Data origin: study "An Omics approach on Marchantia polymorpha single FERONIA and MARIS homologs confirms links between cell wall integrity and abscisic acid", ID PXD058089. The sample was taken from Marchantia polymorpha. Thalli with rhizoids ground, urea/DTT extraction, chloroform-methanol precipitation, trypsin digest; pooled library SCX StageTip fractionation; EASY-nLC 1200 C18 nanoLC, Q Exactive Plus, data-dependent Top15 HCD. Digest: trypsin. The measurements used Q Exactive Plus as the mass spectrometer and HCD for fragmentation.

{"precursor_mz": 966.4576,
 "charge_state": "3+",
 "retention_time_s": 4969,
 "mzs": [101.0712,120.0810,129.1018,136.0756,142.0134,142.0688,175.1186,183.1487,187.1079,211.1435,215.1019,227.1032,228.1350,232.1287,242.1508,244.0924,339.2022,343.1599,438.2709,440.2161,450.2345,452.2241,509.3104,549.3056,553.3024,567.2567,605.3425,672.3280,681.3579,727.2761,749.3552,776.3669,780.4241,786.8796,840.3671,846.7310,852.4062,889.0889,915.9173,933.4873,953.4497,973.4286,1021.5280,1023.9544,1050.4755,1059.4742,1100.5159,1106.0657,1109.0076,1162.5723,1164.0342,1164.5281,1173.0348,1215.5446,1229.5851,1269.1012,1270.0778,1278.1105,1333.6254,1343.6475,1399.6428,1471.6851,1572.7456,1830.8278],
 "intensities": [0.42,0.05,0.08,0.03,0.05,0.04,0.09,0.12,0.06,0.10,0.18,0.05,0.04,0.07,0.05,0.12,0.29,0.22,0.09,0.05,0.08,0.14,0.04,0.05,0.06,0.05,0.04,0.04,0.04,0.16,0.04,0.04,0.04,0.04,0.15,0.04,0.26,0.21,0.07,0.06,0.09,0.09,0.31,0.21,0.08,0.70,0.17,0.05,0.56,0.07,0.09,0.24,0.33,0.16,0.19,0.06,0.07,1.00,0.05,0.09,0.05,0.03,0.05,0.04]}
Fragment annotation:
y_1 +R: 175.1186
y_3 +YN: 452.2241
y_4 +D: 567.2567
y_5 +C[Carbamidomethyl]: 727.2761
y_6 +L: 840.3671
y_7 +L: 953.4497
y_8 +F: 1100.5159
y_9 +D: 1215.5446
y_10 +K: 1343.6475
y_10++: 672.3280
y_11 +Q: 1471.6851
y_12 +T: 1572.7456
y_12++: 786.8796
y_14 +EE: 1830.8278
y_14++: 915.9173
y_15++ +D: 973.4286
y_16++ +T: 1023.9544
y_17++ +A: 1059.4742
y_18++ +V: 1109.0076
y_19++ +Q: 1173.0348
y_20++ +L: 1229.5851
y_21++ +P: 1278.1105
y_21+++: 852.4062
y_23++ +DQ: 1399.6428
b_2 +VD: 215.1019
b_3 +Q: 343.1599
b_4 +P: 440.2161
b_5 +L: 553.3024
b_6 +Q: 681.3579
b_7 +V: 780.4241
y_17-H2O++: 1050.4755
y_19-H2O++: 1164.0342
y_19-NH3++: 1164.5281
y_21-H2O++: 1269.1012
y_22-NH3++: 1333.6254
a_2: 187.1079
internal-PL-CO: 183.1487
internal-PL: 211.1435
internal-QV: 228.1350
internal-LQ: 242.1508
internal-DQ: 244.0924
internal-QPL: 339.2022
internal-PLQV: 438.2709
internal-PLQVA: 509.3104
immonium Q: 101.0712
immonium F: 120.0810
immonium Y: 136.0756
Best match: VDQPLQVATDEETQKDFLLC[Carbamidomethyl]DYNR (very high, 99%)
Modified residues: carbamidomethylation on C20; Elemental formula: C124H193N33O45S; Mass error: -1.4 ppm; Backbone bonds with an ion: 21 of 23; Protein: F-actin-capping protein subunit beta (AXG93_1356s1260, A0A176WTL7); Organism: Marchantia polymorpha; Order taken from the database: Y22-N23